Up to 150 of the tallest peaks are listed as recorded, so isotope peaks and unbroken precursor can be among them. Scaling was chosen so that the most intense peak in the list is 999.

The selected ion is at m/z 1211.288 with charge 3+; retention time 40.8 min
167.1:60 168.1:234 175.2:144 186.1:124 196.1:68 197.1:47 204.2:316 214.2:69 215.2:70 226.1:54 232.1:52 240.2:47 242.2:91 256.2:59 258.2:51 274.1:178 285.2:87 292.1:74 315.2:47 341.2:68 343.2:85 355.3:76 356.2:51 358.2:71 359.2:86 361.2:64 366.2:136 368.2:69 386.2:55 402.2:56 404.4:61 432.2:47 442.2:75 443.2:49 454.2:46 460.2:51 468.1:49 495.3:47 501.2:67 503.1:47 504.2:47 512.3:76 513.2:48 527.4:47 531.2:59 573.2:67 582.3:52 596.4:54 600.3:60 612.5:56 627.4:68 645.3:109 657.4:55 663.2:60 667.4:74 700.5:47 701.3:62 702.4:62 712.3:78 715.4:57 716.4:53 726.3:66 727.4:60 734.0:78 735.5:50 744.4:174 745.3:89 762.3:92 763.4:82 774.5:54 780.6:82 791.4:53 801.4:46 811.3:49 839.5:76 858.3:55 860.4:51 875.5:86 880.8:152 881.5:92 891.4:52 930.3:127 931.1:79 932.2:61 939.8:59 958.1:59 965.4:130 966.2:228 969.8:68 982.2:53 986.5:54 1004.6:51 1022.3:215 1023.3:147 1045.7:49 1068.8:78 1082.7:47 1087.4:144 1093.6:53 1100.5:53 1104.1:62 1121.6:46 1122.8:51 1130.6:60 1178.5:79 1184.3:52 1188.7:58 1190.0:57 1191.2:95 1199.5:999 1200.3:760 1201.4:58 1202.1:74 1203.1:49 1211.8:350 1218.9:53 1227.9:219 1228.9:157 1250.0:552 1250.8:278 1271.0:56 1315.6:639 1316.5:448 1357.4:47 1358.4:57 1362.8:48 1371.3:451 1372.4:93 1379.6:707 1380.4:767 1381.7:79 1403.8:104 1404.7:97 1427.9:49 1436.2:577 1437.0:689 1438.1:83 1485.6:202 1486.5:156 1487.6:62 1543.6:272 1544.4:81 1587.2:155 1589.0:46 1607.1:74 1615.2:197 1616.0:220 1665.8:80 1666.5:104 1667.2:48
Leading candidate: GSSATGSDVIQMTPQEIAVSLRPGEQTTFQLQVR
Confidence in the match: near certain, 98%
PTMs: none; Calculated mass: 3630.8312 Da; Cleavages seen: 18 of 33; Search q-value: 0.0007; Protein: Integrin beta-5 (Itgb5, O70309); Protein positions: 98-131; Organism: Mus musculus; Precursor neutral mass: 3630.842 Da; Order not shown by the fragments: G1-S3, G6-D8, Q11-M12, P14-E16, S20-L21, P23-T27, T28-L31
Fragment annotation:
ion	m/z
y_1	175.2
a_3	204.2
b_3	232.1
y_2	274.1
b_4-H2O	285.2
b_5-H2O	386.2
y_3	402.2
b_8-H2O	645.3
b_8	663.2
b_9-H2O	744.4
b_9-H2O 13C	745.3
b_9	762.3
y_13 2+	780.6
b_10	875.5
y_15 2+	880.8
y_7	891.4
y_16 2+	930.3
y_17 2+	965.4
b_11-NH3	986.5
y_18 2+	1022.3
y_21 2+	1199.5
y_22 2+	1250.0
y_23 2+ or b_14-NH3	1315.6
b_27 2+	1371.3
y_24 2+	1379.6
y_12	1403.8
y_12 13C	1404.7
y_25 2+	1436.2
y_26 2+	1485.6
y_29 2+	1615.2
b_31 2+	1616.0
y_30 2+	1665.8

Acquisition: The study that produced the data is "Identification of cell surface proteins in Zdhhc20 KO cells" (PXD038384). Taxonomy: Mus musculus. The sample: material: pancreatic cancer cells; genotype: wild type (parental); extract: cell surface biotinylation enrichment. Proteins were cut into peptides with trypsin. The mass spectrometer used was Orbitrap Fusion Lumos, with HCD as the fragmentation method. Fragment m/z values are accurate only to about 0.5.